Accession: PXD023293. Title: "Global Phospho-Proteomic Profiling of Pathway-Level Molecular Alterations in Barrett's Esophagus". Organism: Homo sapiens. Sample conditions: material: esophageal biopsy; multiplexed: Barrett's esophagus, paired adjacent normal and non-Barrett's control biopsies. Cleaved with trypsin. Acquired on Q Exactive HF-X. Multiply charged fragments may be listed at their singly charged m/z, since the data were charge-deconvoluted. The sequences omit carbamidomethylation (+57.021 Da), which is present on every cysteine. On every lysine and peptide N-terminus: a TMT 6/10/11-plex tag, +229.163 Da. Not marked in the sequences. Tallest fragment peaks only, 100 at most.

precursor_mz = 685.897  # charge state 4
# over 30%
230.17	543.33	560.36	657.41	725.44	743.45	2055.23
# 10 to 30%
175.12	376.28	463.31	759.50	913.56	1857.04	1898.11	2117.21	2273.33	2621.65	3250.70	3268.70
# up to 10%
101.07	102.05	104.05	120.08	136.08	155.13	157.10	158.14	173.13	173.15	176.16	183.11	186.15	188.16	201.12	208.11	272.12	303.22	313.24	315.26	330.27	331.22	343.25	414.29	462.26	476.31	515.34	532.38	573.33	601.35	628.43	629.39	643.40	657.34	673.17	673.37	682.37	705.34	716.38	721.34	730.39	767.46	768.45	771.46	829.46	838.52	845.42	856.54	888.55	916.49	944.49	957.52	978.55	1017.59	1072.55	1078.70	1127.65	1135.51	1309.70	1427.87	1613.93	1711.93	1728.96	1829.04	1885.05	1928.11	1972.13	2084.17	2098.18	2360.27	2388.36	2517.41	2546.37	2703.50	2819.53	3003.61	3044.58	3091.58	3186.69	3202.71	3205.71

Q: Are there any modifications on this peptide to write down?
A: None.

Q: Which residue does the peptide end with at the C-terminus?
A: Lysine [K].

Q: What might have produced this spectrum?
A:
#1 LAEISLGVDGEGKEVQPPSK	0.99

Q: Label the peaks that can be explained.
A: 101.07: immonium Q, 102.05: immonium E, 157.10: internal GV, 173.13: internal IS-CO, 183.11: internal IS-H2O, 201.12: internal IS, 230.17: cleaved tag, 272.12: internal GVD, 315.26: a_1, 343.25: b_1, 376.28: y_1, 414.29: b_2, 463.31: y_2, 515.34: a_3, 543.33: b_3, 560.36: y_3, 601.35: internal GEGK, 643.40: internal GKEV, 657.41: y_4, 673.37: internal EGKE, 725.44: b_5-H2O, 743.45: b_5, 767.46: y_5-H2O, 768.45: y_5-NH3, 838.52: b_6-H2O, 856.54: b_6, 913.56: b_7, 978.55: b_15++, 1127.65: b_9, 1427.87: y_9, 1613.93: y_11, 1711.93: y_12-NH3, 1728.96: y_12, 1829.04: a_14, 1857.04: b_14, 1885.05: y_14, 2084.17: b_16

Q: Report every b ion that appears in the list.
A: b1, b2, b3, b5, b6, b7, b9, b14, b15 and b16.